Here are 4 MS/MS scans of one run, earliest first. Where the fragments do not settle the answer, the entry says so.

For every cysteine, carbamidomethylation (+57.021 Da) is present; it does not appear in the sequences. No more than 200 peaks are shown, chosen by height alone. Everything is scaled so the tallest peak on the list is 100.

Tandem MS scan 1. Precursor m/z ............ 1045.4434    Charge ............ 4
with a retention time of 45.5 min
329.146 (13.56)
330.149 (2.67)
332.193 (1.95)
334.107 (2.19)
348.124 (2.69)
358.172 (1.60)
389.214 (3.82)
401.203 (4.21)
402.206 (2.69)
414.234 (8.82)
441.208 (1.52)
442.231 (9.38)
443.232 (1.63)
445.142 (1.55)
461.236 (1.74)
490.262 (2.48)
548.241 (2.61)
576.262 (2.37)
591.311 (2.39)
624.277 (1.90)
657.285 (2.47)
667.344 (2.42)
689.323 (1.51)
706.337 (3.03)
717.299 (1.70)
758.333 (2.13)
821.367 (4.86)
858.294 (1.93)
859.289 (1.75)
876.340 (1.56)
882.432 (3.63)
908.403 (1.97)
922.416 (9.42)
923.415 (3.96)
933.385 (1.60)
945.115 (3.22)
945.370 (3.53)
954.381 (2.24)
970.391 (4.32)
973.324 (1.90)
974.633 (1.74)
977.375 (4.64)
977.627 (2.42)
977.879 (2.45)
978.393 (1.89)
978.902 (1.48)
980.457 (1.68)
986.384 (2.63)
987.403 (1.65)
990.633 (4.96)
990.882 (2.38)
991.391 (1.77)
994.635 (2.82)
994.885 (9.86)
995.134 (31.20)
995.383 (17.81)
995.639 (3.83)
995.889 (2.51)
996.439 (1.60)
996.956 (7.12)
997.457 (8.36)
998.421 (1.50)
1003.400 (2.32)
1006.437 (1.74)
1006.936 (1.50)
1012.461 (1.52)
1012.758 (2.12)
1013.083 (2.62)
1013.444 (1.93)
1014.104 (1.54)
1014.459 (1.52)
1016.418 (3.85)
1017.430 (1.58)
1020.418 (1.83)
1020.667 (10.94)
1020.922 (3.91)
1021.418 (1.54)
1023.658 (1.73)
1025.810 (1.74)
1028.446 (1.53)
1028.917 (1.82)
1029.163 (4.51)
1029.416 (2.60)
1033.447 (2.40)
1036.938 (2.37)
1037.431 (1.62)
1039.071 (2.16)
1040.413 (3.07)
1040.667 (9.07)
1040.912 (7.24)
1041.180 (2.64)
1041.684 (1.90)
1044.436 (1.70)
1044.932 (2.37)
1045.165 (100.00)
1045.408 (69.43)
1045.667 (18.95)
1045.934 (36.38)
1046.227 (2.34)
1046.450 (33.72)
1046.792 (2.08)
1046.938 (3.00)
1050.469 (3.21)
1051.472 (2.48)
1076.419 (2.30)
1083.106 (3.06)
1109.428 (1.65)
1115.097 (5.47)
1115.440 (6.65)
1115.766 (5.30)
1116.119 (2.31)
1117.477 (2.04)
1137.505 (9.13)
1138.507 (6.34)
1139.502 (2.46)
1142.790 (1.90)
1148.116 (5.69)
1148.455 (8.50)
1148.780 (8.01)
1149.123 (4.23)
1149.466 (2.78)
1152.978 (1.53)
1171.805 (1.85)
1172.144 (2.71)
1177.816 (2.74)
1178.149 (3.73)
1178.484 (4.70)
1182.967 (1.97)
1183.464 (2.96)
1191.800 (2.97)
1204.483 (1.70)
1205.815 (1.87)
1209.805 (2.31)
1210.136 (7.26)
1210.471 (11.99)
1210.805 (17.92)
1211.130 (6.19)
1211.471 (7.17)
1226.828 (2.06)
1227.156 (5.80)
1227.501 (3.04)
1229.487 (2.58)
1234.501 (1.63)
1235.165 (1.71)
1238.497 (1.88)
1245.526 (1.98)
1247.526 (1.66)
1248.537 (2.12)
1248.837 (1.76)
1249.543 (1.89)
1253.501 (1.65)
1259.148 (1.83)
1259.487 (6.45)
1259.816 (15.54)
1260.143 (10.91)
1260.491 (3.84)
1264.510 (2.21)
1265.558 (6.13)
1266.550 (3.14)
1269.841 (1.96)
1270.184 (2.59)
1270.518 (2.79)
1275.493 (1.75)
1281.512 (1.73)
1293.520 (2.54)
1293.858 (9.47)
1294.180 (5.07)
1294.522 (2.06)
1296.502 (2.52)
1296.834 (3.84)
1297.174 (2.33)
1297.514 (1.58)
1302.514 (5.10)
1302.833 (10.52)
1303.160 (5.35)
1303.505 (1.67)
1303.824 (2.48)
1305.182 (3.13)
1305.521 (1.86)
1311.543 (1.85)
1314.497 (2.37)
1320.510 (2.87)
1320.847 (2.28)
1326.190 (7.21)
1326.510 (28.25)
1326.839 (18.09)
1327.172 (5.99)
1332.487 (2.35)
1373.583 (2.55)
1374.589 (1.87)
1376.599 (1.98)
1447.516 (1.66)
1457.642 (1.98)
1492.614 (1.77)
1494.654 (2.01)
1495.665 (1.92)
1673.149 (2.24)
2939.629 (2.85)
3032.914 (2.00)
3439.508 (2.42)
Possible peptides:
  VDNIPQSQTDTEETQQS[+79.9663]QTDTEETQQSQTDDTTGNAK | tentative
  VDNIPQSQTDTEETQQSQT[+79.9663]DTEETQQSQTDDTTGNAK | doubtful
  VDNIPQSQTDTEETQQSQTDT[+79.9663]EETQQSQTDDTTGNAK | doubtful
Marked peaks (first sequence):
332.193: y3
389.214: y4
490.262: y5
591.311: y6
706.337: y7
821.367: y8
922.416: y9
1050.469: y10
1137.505: y11
1265.558: y12
1494.654: y14
1182.967: y21²⁺
1020.667: y36⁴⁺
329.146: b3
442.231: b4
667.344: b6
882.432: b8
1457.642: b13
1033.447: y10-NH3
1248.537: y12-NH3
624.277: y12-H2O²⁺
1376.599: y13-NH3
1238.497: y22-NH3²⁺
1302.514: y23-NH3²⁺
414.234: a4
358.172: internal-TQQ
441.208: internal-PQSQ
657.285: internal-PQSQTD
330.149: b3+i
443.232: b4+i
923.415: y9+i
1020.922: y36⁴⁺+i
1051.472: y10+i
1138.507: y11+i
1139.502: y11+2i
1183.464: y21²⁺+i
1249.543: y12-NH3+i
1495.665: y14+i

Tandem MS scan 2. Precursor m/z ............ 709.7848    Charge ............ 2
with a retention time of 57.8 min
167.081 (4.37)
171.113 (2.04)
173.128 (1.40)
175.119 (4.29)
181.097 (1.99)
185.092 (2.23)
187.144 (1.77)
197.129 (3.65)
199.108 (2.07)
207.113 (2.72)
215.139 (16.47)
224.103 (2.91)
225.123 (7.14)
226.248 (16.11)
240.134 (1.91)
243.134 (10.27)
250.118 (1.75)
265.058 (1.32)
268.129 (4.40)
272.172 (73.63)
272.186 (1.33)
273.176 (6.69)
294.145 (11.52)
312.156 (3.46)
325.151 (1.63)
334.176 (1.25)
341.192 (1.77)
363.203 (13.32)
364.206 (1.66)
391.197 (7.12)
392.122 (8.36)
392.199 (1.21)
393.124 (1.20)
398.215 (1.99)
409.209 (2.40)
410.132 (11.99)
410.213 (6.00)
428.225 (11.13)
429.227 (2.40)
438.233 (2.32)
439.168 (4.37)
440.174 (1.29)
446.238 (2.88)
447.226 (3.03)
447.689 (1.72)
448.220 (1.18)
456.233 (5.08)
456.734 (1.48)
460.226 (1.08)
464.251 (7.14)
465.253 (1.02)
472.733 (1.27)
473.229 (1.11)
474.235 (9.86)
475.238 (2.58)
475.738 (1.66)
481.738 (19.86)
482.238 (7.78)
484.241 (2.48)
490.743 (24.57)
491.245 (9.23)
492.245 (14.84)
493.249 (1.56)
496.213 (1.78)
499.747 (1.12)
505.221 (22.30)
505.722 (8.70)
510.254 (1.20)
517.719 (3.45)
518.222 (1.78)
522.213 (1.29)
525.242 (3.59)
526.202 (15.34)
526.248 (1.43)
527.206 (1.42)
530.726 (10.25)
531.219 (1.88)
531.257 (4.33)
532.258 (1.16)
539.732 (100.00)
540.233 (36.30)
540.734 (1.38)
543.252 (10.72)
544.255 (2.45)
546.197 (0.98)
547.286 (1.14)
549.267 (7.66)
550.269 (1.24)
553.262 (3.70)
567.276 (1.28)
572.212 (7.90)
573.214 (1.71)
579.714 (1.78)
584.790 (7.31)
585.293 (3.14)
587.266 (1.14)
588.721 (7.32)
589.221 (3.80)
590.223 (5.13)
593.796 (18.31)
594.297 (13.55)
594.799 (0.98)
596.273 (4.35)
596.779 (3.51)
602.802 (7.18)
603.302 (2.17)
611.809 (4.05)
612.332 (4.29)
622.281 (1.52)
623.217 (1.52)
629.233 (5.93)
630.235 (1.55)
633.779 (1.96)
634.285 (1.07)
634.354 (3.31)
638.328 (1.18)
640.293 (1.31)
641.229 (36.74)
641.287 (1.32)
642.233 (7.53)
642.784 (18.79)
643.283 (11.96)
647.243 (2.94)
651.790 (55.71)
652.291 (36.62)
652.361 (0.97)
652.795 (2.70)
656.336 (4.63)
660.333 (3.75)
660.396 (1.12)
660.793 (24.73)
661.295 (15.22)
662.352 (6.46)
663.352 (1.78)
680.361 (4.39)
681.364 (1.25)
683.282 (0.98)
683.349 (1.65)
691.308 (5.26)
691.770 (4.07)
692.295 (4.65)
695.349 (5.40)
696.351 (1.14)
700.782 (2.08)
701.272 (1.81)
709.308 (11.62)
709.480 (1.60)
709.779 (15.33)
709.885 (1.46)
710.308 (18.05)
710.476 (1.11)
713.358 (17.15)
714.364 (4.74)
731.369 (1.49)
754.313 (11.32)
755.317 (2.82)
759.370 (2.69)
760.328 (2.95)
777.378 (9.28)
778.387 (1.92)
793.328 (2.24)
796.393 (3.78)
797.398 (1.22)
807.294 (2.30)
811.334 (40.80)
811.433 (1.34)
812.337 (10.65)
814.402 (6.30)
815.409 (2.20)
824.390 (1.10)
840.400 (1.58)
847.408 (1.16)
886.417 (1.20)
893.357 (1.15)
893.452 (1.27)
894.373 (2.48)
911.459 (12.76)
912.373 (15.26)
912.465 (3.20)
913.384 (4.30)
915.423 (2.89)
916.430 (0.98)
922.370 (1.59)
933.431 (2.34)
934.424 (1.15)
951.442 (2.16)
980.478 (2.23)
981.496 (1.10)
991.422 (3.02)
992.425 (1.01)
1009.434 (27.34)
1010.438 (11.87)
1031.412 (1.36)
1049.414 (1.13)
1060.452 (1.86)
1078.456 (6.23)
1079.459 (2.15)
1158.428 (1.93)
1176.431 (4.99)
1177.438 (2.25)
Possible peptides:
  ELS[+79.9663]PTGLDSS[+79.9663]PR | confident
Marked peaks:
175.119: y1
272.172: y2
439.168: y3
526.202: y4
641.229: y5
754.313: y6
811.334: y7
912.373: y8
1009.434: y9
505.221: y9²⁺
1176.431: y10
588.721: y10²⁺
243.134: b2
410.132: b3
893.357: b8
341.192: y3-H3PO4
428.225: y4-H3PO4
543.252: y5-H3PO4
623.217: y5-H2O
656.336: y6-H3PO4
713.358: y7-H3PO4
793.328: y7-H2O
814.402: y8-H3PO4
894.373: y8-H2O
447.689: y8-H2O²⁺
911.459: y9-H3PO4
991.422: y9-H2O
456.233: y9-H3PO4²⁺
496.213: y9-H2O²⁺
1078.456: y10-H3PO4
1158.428: y10-H2O
539.732: y10-H3PO4²⁺
579.714: y10-H2O²⁺
596.273: y11-H3PO4²⁺
225.123: b2-H2O
312.156: b3-H3PO4
392.122: b3-H2O
409.209: b4-H3PO4
510.254: b5-H3PO4
590.223: b5-H2O
567.276: b6-H3PO4
647.243: b6-H2O
680.361: b7-H3PO4
760.328: b7-H2O
1049.414: b10-H3PO4
215.139: a2
660.793: prec-H3PO4²⁺
700.782: prec-H2O²⁺
701.272: prec-NH3²⁺
709.779: prec²⁺
171.113: internal-GL
181.097: internal-PT-H2O
199.108: internal-PT
265.058: internal-S[+79.9663]P
484.241: internal-PTGLD
273.176: y2+i
393.124: b3-H2O+i
429.227: y4-H3PO4+i
440.174: y3+i
456.734: y9-H3PO4²⁺+i
505.722: y9²⁺+i
527.206: y4+i
540.233: y10-H3PO4²⁺+i
540.734: y10-H3PO4²⁺+2i
544.255: y5-H3PO4+i
589.221: y10²⁺+i
596.779: y11-H3PO4²⁺+i
642.233: y5+i
661.295: prec-H3PO4²⁺+i
681.364: b7-H3PO4+i
714.364: y7-H3PO4+i
755.317: y6+i
812.337: y7+i
815.409: y8-H3PO4+i
912.465: y9-H3PO4+i
913.384: y8+i
992.425: y9-H2O+i
1010.438: y9+i
1079.459: y10-H3PO4+i
1177.438: y10+i

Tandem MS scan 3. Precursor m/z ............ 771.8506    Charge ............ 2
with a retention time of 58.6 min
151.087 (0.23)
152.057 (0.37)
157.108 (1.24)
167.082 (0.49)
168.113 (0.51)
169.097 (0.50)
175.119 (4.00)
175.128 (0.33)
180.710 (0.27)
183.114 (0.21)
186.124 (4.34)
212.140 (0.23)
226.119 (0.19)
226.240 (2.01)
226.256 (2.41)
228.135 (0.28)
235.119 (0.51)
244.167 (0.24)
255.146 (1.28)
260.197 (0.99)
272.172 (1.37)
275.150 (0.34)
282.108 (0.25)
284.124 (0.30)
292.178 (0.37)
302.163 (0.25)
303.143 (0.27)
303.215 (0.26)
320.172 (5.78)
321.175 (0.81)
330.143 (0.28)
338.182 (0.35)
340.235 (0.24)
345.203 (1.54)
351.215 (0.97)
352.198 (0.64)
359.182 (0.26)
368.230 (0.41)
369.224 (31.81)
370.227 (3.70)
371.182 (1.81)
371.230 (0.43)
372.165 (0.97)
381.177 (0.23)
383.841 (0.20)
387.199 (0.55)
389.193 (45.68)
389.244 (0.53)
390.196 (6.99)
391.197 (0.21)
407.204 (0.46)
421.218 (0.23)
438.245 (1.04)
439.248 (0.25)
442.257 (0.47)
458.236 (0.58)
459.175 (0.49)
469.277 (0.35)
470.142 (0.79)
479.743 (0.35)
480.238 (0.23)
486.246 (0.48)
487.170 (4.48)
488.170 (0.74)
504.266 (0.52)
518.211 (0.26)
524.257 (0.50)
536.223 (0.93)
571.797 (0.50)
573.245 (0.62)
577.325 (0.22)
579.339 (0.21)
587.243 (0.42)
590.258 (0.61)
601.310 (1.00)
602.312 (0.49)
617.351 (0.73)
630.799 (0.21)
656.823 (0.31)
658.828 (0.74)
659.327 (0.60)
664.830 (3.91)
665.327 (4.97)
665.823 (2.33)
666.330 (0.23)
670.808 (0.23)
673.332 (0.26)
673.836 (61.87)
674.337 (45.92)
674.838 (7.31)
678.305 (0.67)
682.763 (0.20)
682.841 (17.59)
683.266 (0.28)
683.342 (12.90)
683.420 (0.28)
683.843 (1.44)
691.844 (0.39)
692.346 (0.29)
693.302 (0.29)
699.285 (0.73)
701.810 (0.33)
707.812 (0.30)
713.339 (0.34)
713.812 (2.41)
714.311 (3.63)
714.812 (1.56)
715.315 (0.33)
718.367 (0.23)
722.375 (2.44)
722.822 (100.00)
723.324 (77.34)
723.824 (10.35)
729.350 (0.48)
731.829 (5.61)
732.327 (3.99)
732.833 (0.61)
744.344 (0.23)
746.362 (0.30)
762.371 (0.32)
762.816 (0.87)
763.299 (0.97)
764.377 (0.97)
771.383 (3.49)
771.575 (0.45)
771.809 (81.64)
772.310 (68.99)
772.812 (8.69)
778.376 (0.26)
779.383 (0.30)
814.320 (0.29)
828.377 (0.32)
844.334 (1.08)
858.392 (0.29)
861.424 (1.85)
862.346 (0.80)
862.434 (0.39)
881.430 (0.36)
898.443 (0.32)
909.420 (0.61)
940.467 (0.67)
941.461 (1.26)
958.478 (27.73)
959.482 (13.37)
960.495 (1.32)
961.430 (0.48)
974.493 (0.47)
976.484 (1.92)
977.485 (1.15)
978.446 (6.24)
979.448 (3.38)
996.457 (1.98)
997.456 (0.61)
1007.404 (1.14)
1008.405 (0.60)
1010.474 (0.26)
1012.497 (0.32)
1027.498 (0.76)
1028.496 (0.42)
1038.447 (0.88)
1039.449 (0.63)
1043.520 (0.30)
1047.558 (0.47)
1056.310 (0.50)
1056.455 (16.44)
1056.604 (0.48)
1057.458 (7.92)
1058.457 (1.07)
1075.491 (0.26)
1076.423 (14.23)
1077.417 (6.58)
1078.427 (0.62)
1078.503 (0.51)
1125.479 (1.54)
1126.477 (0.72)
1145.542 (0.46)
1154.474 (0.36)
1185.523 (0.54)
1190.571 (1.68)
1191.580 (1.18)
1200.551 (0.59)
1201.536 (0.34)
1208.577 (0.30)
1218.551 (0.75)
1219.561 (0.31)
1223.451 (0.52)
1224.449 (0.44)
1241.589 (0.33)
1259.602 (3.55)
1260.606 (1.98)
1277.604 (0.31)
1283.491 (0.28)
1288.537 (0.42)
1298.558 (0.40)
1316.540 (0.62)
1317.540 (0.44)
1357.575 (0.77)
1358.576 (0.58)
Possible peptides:
  GKS[+79.9663]LTDEDLDELK | fairly confident
Marked peaks:
260.197: y2
389.244: y3
504.266: y4
617.351: y5
861.424: y7
1190.571: y10
1357.575: y11
186.124: b2
1154.474: b10
1283.491: b11
371.230: y3-H2O
1259.602: y11-H3PO4
168.113: b2-H2O
169.097: b2-NH3
255.146: b3-H3PO4
368.230: b4-H3PO4
469.277: b5-H3PO4
713.339: b7-H3PO4
828.377: b8-H3PO4
941.461: b9-H3PO4
1185.523: b11-H3PO4
862.434: y7+i
1191.580: y10+i
1260.606: y11-H3PO4+i
1358.576: y11+i

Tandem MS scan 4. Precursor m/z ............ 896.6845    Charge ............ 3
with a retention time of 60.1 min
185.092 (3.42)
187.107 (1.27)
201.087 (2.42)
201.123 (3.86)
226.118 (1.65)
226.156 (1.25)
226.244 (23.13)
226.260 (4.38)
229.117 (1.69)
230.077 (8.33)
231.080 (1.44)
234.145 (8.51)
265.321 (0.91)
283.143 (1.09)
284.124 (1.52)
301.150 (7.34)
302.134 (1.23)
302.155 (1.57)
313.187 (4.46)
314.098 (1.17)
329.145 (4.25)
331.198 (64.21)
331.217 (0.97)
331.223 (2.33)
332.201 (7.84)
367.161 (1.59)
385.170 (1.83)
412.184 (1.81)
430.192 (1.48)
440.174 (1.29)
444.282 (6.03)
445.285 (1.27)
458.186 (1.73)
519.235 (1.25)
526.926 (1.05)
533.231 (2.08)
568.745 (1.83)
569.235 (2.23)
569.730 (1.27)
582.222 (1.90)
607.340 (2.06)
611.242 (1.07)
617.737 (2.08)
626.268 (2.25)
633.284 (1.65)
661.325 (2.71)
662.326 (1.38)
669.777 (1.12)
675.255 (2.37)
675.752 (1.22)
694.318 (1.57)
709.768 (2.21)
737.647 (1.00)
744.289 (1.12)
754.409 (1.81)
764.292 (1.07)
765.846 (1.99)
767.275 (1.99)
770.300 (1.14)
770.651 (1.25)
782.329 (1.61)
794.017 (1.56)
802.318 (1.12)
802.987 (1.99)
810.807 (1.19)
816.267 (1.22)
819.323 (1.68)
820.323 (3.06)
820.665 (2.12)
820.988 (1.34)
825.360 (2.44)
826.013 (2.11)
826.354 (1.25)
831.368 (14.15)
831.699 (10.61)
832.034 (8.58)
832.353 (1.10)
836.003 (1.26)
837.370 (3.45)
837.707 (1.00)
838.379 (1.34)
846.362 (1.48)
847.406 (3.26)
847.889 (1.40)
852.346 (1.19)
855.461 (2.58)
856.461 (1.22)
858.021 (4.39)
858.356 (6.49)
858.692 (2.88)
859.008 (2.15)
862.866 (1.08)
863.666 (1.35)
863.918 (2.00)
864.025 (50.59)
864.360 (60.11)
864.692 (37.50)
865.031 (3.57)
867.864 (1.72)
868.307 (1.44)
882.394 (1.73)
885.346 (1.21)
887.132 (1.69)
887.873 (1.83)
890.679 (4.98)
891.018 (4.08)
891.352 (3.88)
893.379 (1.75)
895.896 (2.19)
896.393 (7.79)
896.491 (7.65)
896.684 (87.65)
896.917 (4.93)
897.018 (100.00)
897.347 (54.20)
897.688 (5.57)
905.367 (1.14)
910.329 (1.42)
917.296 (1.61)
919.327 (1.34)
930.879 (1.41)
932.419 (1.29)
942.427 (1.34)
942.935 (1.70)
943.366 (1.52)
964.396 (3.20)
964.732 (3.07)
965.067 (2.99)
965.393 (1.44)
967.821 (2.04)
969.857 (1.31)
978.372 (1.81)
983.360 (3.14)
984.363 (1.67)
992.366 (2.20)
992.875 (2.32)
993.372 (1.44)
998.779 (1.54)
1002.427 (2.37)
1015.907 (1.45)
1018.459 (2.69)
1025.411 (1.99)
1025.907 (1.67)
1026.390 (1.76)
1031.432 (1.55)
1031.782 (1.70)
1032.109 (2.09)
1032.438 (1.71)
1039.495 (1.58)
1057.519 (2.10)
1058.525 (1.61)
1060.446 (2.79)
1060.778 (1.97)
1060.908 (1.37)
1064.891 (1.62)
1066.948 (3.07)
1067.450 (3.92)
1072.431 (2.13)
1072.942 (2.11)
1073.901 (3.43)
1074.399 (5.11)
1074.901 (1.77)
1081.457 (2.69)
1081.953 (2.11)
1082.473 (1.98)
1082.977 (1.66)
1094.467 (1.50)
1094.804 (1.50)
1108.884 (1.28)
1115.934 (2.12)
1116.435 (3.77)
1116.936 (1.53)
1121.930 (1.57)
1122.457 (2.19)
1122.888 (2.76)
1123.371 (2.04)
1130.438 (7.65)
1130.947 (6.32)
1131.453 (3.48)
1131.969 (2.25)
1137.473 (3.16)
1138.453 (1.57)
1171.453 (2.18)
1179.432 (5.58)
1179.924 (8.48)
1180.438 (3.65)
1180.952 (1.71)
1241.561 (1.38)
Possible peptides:
  GGDVESGKS[+79.9663]EHADS[+79.9663]DSDTFYIPSK | leaning
  GGDVES[+79.9663]GKSEHADS[+79.9663]DSDTFYIPSK | doubtful
Marked peaks (first sequence):
234.145: y2
331.198: y3
444.282: y4
607.340: y5
754.409: y6
855.461: y7
1057.519: y9
1115.934: y19²⁺
820.323: y21³⁺
230.077: b3
329.145: b4
458.186: b5
582.222: b11²⁺
617.737: b12²⁺
675.255: b13²⁺
816.267: b15²⁺
917.296: b17²⁺
967.821: b18²⁺
1122.888: b20²⁺
1179.432: b21²⁺
313.187: y3-H2O
1241.561: y11-H3PO4
930.879: y16-H3PO4²⁺
1066.948: y19-H3PO4²⁺
1171.453: y20-H2O²⁺
440.174: b5-H2O
533.231: b11-H3PO4²⁺
568.745: b12-H3PO4²⁺
626.268: b13-H3PO4²⁺
709.768: b14-H3PO4²⁺
767.275: b15-H3PO4²⁺
868.307: b17-H3PO4²⁺
992.366: b19-H3PO4²⁺
1073.901: b20-H3PO4²⁺
1130.438: b21-H3PO4²⁺
301.150: a4
430.192: a5
864.025: prec-H3PO4³⁺
890.679: prec-H2O³⁺
896.684: prec³⁺
185.092: internal-PS
201.123: internal-VE-CO
229.117: internal-VE
412.184: internal-TFY
231.080: b3+i
302.155: a4+i
332.201: y3+i
445.285: y4+i
675.752: b13²⁺+i
820.665: y21³⁺+i
856.461: y7+i
864.360: prec-H3PO4³⁺+i
864.692: prec-H3PO4³⁺+2i
865.031: prec-H3PO4³⁺+3i
891.018: prec-H2O³⁺+i
891.352: prec-H2O³⁺+2i
897.018: prec³⁺+i
897.347: prec³⁺+2i
897.688: prec³⁺+3i
992.875: b19-H3PO4²⁺+i
993.372: b19-H3PO4²⁺+2i
1058.525: y9+i
1067.450: y19-H3PO4²⁺+i
1074.399: b20-H3PO4²⁺+i
1074.901: b20-H3PO4²⁺+2i
1116.435: y19²⁺+i
1116.936: y19²⁺+2i
1130.947: b21-H3PO4²⁺+i
1131.453: b21-H3PO4²⁺+2i
1179.924: b21²⁺+i

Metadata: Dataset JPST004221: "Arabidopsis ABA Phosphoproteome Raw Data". Organism: Arabidopsis thaliana. The study tracks how the Arabidopsis phosphoproteome responds to abscisic acid over time in shoots and roots. Two-week-old wild-type Col-0 seedlings were treated with 50 µM ABA for 0, 15, 30 and 90 min, with three independent biological replicates per condition. Phosphopeptides enriched by HAMMOC (hydroxy acid-modified metal oxide chromatography); label-free quantification by data-dependent acquisition on a Q Exactive. For digestion, trypsin was used. How were the spectra acquired? On Q Exactive, using HCD.